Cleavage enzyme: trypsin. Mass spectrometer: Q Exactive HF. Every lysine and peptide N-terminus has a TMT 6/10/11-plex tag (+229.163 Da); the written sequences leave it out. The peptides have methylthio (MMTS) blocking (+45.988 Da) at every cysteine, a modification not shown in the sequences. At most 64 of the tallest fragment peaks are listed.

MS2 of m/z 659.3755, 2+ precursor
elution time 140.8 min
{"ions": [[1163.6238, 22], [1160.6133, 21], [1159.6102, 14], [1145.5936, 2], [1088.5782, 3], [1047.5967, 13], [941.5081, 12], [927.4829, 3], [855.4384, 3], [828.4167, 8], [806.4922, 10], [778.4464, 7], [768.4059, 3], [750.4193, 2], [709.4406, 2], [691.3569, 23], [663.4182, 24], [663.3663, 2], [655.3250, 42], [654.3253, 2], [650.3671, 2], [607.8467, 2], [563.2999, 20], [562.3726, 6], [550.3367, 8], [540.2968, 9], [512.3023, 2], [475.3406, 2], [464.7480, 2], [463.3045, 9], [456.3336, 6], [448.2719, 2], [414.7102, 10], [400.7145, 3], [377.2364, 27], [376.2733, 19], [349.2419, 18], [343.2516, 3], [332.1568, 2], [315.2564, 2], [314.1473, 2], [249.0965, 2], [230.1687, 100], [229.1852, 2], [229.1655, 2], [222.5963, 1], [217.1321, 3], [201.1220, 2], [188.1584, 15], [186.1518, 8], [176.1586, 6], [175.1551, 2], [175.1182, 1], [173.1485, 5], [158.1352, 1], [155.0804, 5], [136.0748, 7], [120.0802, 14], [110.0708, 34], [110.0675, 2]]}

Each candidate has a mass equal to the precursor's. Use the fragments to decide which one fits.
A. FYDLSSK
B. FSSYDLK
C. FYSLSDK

Option A: FYDLSSK.

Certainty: 99%
Annotated peaks: 376.27 is y1, 463.30 is y2, 550.34 is y3, 663.42 is y4, 778.45 is y5, 941.51 is y6, 377.24 is b1, 540.30 is b2, 655.33 is b3, 768.41 is b4, 855.44 is b5, 349.24 is a1, 512.30 is a2, 650.37 is p-H2O 2+, 120.08 is imm(F), 136.07 is imm(Y), 230.17 is cleaved tag